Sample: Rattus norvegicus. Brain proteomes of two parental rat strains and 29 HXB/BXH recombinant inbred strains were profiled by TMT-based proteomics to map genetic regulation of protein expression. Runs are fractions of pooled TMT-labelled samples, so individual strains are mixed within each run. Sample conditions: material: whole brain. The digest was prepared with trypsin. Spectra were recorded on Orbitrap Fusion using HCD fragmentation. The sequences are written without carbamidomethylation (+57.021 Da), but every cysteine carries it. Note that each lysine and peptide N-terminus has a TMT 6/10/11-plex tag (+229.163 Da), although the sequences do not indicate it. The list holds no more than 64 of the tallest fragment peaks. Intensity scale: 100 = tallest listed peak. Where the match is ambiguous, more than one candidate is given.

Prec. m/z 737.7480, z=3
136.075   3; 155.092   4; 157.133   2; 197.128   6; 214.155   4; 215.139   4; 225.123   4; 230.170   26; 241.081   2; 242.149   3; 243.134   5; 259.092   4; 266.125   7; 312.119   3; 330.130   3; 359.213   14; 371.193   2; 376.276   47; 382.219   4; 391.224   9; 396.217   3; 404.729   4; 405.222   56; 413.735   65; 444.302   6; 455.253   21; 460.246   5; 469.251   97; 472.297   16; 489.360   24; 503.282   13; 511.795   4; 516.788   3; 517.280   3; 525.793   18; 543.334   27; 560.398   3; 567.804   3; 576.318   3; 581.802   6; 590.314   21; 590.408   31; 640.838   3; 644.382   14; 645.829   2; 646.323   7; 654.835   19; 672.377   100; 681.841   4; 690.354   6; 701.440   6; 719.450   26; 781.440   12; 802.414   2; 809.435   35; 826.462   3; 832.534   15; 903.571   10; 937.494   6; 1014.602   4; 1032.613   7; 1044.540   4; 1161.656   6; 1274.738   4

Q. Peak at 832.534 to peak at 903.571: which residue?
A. Observed difference: 71.037. Matching residue: alanine (A). Residue mass: 71.037.

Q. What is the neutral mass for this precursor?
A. Using (m/z − 1.00728) × 3, the mass is 2210.222 Da.

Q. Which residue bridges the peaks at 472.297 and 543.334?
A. The gap comes to 71.037. The residue that fits is alanine (A), residue mass 71.037.

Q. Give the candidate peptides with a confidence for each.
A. EIAEHQLEEALETLK
P(correct): 99%

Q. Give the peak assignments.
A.
* 376.28 = y1 +K
* 489.36 = y2 +L
* 590.41 = y3 +T
* 719.45 = y4 +E
* 832.53 = y5 +L
* 903.57 = y6 +A
* 1032.61 = y7 +E
* 1161.66 = y8 +E
* 1274.74 = y9 +L
* 359.21 = b1 +E
* 472.30 = b2 +I
* 543.33 = b3 +A
* 672.38 = b4 +E
* 809.44 = b5 +H
* 405.22 = b5(2+)
* 937.49 = b6 +Q
* 469.25 = b6(2+)
* 525.79 = b7(2+) +L
* 590.31 = b8(2+) +E
* 654.84 = b9(2+) +E
* 690.35 = b10(2+) +A
* 701.44 = y4-H2O
* 1014.60 = y7-H2O
* 396.22 = b5-H2O(2+)
* 460.25 = b6-H2O(2+)
* 516.79 = b7-H2O(2+)
* 517.28 = b7-NH3(2+)
* 581.80 = b8-NH3(2+)
* 645.83 = b9-H2O(2+)
* 646.32 = b9-NH3(2+)
* 681.84 = b10-NH3(2+)
* 802.41 = b12-H2O(2+)
* 444.30 = a2
* 644.38 = a4
* 781.44 = a5
* 197.13 = internal-TL-H2O
* 214.16 = internal-QL-CO
* 215.14 = internal-TL
* 225.12 = internal-LE-H2O
* 241.08 = internal-EE-H2O
* 242.15 = internal-QL
* 243.13 = internal-LE
* 259.09 = internal-EE
* 266.13 = internal-HQ
* 312.12 = internal-EEA-H2O
* 330.13 = internal-EEA
* 371.19 = internal-QLE
* 230.17 = intact tag

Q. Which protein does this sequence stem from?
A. BICD cargo adaptor 1 (Bicd1, A0A8I5ZKI9), residues 225 to 239.

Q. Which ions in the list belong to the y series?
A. y1, y2, y3, y4, y5, y6, y7, y8 and y9.